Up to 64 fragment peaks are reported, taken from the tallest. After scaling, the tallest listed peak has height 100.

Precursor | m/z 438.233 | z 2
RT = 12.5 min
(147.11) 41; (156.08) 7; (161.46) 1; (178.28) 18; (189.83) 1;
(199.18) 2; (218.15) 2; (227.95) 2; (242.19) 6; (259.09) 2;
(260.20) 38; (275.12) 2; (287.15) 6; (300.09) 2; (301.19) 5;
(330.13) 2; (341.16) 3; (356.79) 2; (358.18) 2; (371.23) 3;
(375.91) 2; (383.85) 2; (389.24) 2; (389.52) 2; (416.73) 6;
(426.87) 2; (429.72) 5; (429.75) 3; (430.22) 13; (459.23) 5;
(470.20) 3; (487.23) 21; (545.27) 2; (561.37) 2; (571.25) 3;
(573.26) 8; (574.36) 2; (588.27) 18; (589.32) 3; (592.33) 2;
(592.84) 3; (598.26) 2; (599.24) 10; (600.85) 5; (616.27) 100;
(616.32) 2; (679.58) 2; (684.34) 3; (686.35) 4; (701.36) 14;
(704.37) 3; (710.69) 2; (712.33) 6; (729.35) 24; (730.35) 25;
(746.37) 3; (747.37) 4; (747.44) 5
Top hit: SNREEIK
P(correct): 0.75
Also possible: none close
Peaks accounted for: 147.11 y1; 260.20 y2; 389.24 y3; 358.18 b3; 487.23 b4; 616.27 b5; 729.35 b6; 242.19 y2-H2O; 371.23 y3-H2O; 341.16 b3-NH3; 470.20 b4-NH3; 598.26 b5-H2O; 599.24 b5-NH3; 712.33 b6-NH3; 459.23 a4; 588.27 a5; 701.36 a6; 429.72 parent-NH3++; 259.09 internal-EE

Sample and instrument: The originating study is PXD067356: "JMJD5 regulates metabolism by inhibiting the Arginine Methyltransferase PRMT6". The study's record names Homo sapiens and Mus musculus. The sample: genotype: JMJD5 wild type. Peptides were produced with trypsin as the protease. Spectra were acquired by HCD fragmentation; the instrument was Orbitrap Fusion Lumos.